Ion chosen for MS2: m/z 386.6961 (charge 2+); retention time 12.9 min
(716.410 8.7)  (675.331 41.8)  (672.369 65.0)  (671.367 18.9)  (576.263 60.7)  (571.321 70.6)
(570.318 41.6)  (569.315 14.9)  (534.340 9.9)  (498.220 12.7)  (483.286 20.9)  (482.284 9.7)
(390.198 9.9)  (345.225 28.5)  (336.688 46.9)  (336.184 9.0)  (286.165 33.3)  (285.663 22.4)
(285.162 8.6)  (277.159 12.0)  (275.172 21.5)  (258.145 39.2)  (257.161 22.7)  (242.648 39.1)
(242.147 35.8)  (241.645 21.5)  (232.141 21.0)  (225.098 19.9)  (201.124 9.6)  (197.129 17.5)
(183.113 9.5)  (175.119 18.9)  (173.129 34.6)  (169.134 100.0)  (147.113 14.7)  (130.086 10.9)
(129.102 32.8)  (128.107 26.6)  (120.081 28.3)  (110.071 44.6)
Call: PVGEDQK (0.99)
Theoretical neutral mass: 771.3763 Da
Matched intensity: 34%
Bonds covered: 5 of 6
Observed mass: 771.378 Da
Cleavage: one end was not made by the enzyme
Assignments:
129.102,y1-H2O
130.086,y1-NH3
147.113,y1
169.134,a2
197.129,b2
257.161,y2-H2O
258.145,y2-NH3
275.172,y2
390.198,y3
498.220,b5
576.263,y5
675.331,y6

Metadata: The proteins were cleaved with trypsin. The experiment used HCD for fragmentation.